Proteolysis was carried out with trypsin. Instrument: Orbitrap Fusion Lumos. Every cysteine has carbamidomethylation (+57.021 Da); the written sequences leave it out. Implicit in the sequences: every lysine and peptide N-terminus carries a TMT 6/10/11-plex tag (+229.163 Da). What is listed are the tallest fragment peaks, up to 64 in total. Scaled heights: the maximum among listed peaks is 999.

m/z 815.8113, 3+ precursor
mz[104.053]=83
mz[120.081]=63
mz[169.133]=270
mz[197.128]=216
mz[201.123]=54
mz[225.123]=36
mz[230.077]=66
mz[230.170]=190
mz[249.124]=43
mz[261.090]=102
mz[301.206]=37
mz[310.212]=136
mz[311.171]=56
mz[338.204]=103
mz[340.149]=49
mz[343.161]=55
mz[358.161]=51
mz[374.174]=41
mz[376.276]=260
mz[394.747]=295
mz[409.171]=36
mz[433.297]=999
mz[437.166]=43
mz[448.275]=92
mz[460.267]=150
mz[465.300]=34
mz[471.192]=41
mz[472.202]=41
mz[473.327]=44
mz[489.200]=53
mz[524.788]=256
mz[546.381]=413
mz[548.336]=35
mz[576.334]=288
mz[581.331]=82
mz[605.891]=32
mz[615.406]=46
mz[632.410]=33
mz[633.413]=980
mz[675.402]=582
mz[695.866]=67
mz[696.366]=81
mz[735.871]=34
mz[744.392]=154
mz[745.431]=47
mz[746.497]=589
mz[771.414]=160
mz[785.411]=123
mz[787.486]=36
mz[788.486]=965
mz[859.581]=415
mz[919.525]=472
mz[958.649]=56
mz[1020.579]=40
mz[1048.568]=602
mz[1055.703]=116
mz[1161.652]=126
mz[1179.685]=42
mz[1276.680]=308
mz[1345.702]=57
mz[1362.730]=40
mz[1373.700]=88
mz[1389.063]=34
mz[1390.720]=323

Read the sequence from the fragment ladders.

Charge 3+ and m/z 815.8113 put the neutral mass of the precursor at 2444.412 Da.

y ions: C-terminus first, starting mass water plus a proton (19.018):
y1 376.276: +357.258 = K(+229.16)
y2 433.297: +57.021 = G
y3 546.381: +113.084 = L/I
y4 633.413: +87.032 = S
y5 746.497: +113.084 = L/I
y6 859.581: +113.084 = L/I
y7 958.649: +99.068 = V
y8 1055.703: +97.054 = P
The gap from the last y ion to the whole peptide (MH+) is 1389.72, which corresponds to a gap (residues unknown)

Reading from the N-terminal end, the b series starts at a proton (1.007):
b1 301.206: +300.199 = A with the terminal +229.16
b2 448.275: +147.069 = F
b3 576.334: +128.059 = Q
b4 675.402: +99.068 = V
b5 788.486: +113.084 = L/I
b6 919.525: +131.039 = M
b7 1048.568: +129.043 = E
b8 1161.652: +113.084 = L/I
b9 1276.680: +115.028 = D
b10 1390.720: +114.040 = N

It matches AFQVLMELDNPVLISLGK, which is 2444.412 Da by calculation. The masses do not tell L from I, so that choice is not read from the ladders.

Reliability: confident
Peak annotations: 104.05 (immonium M); 120.08 (immonium F); 169.13 (internal-PV-CO); 197.13 (internal-PV); 201.12 (internal-IS); 230.08 (internal-DN); 230.17 (tag ion); 261.09 (internal-ME); 301.21 (b1); 310.21 (internal-PVL); 311.17 (internal-NPV); 340.15 (internal-ELD-H2O); 343.16 (internal-LDN); 358.16 (internal-ELD); 374.17 (internal-LME); 376.28 (y1); 433.30 (y2); 448.28 (b2); 472.20 (internal-ELDN); 489.20 (internal-MELD); 546.38 (y3); 548.34 (a3); 576.33 (b3); 615.41 (y4-H2O); 633.41 (y4); 675.40 (b4); 746.50 (y5); 788.49 (b5); 859.58 (y6); 919.53 (b6); 958.65 (y7); 1020.58 (a7); 1048.57 (b7); 1055.70 (y8); 1161.65 (b8); 1276.68 (b9); 1362.73 (a10); 1373.70 (b10-NH3); 1390.72 (b10)